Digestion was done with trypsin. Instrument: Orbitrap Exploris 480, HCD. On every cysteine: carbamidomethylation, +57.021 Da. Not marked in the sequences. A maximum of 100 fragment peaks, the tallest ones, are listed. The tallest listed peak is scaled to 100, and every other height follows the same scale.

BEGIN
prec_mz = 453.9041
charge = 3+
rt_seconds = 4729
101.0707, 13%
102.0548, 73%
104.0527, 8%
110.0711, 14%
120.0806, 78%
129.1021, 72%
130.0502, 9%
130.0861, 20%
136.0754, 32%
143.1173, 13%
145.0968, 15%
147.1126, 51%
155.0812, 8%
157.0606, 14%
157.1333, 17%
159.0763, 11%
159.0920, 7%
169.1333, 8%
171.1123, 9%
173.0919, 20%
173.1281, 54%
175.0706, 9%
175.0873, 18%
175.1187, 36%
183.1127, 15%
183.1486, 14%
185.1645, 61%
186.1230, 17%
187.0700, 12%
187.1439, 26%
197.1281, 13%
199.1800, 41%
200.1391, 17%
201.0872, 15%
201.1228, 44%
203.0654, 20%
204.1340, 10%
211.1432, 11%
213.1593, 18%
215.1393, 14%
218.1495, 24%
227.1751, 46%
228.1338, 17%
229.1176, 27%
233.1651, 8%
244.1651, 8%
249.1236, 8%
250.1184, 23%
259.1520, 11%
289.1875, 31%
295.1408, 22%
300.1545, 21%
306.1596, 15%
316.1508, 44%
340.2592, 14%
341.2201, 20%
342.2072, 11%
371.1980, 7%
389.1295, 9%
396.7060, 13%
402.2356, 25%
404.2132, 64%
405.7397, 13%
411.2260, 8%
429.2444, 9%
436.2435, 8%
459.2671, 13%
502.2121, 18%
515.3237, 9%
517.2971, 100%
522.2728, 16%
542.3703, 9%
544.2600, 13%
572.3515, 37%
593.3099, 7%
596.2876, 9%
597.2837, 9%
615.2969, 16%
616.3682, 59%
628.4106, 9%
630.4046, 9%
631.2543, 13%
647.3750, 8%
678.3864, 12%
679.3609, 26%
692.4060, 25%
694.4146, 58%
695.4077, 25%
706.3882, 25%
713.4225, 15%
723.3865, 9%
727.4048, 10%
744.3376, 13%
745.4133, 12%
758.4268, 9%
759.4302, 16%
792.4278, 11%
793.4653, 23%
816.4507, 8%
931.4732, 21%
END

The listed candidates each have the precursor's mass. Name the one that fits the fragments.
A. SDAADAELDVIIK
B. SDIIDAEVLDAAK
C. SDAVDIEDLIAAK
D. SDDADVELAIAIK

The answer is B. b and y ions with a match: 3 for A, 16 for B, 6 for C and 3 for D.

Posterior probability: 99%
Labelled peaks:
y5 517.2971
imm. E 102.0548
y1-H2O 129.1021
y4 404.2132
y6 616.3682
y1 147.1126
y2-NH3 201.1228
b3 316.1508
y3 289.1875
y2 218.1495
y9 931.4732
int. IDA 300.1545
y1-NH3 130.0861
b2 203.0654
y2-H2O 200.1391
b6 615.2969
y3^2+ 145.0968
b5 544.2600
b7 744.3376
y7 745.4133
y5^2+ 259.1520
a2 175.0706
b6-H2O 597.2837
b4-H2O 411.2260
y8 816.4507